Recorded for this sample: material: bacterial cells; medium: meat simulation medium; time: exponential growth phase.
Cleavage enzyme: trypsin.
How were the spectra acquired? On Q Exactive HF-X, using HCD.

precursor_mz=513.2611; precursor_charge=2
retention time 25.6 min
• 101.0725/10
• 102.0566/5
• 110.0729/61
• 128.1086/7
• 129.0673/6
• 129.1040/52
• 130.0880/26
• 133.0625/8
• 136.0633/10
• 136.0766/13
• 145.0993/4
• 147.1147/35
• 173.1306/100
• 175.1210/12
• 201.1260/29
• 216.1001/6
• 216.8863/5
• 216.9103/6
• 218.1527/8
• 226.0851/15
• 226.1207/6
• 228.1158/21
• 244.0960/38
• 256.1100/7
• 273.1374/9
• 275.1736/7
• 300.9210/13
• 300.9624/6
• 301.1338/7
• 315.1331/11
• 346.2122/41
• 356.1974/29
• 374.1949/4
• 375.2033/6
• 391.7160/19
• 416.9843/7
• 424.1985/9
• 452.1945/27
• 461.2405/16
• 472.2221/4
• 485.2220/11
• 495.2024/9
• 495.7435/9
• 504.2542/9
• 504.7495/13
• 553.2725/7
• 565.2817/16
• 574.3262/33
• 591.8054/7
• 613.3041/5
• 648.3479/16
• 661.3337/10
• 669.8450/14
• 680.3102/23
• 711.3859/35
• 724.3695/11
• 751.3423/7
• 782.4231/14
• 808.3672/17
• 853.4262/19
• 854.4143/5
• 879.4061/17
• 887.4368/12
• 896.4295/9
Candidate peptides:
1. (fo)-SQAHLDAGAK - 60%
2. S(fo)QAHLDAGAK - 25%
Too few site-determining ions to place the modification firmly.
Fragment annotation, assuming the first: {"147.1147": "y1 +K", "218.1527": "y2 +A", "275.1736": "y3 +G", "346.2122": "y4 +A", "461.2405": "y5 +D", "574.3262": "y6 +L", "711.3859": "y7 +H", "356.1974": "y7 2+", "782.4231": "y8 +A", "391.7160": "y8 2+", "244.0960": "b2 +(fo)-SQ", "315.1331": "b3 +A", "452.1945": "b4 +H", "565.2817": "b5 +L", "680.3102": "b6 +D", "751.3423": "b7 +A", "808.3672": "b8 +G", "879.4061": "b9 +A", "129.1040": "y1-H2O", "130.0880": "y1-NH3", "201.1260": "y2-NH3", "226.0851": "b2-H2O", "216.1001": "a2", "424.1985": "a4", "504.2542": "precursor-H2O 2+", "504.7495": "precursor-NH3 2+", "129.0673": "internal AG", "101.0725": "immonium Q", "110.0729": "immonium H"}